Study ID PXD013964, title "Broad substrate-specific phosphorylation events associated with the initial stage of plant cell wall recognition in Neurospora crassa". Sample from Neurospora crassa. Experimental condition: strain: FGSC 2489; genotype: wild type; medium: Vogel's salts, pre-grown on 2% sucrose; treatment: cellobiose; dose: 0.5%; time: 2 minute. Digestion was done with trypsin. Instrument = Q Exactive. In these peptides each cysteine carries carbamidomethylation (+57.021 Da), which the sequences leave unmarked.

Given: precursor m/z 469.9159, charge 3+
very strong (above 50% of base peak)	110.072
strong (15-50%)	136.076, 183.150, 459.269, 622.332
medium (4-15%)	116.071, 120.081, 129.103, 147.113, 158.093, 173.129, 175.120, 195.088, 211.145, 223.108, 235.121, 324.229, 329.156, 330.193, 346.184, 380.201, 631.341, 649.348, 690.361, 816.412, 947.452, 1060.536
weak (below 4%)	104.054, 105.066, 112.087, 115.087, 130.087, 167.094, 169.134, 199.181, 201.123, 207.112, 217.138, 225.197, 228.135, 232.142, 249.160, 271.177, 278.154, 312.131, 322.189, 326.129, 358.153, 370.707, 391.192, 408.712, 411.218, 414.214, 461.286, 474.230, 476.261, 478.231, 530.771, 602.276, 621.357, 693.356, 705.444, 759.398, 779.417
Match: HPILMGHYINGR
Conf.: 99%
Modified residues: none
Formula: C63H98N20O15S
Share of listed intensity explained: 77%
Bonds covered: 10 of 11
Organism: Neurospora crassa
Residues whose order the peaks leave open: H1-P2
Marked peaks: imm M 104.054 | imm H 110.072 | imm R-NH3 112.087 | imm Y 136.076 | y1-NH3 158.093 | int(GH-CO) 167.094 | y1 175.120 | int(PI-CO) 183.150 | int(GH) 195.088 | int(PI) 211.145 | int(IN) 228.135 | y2 232.142 | b2 235.121 | int(PIL) 324.229 | int(MGH) 326.129 | y3-NH3 329.156 | b3-H2O 330.193 | y3 346.184 | int(GHY) 358.153 | y6^2 380.201 | y7^2 408.712 | int(HYI) 414.214 | y4 459.269 | b4 461.286 | y8^2 474.230 | y9^2 530.771 | a6 621.357 | y5 622.332 | b6-H2O 631.341 | b6 649.348 | y6 759.398 | y7 816.412 | y8 947.452 | y9 1060.536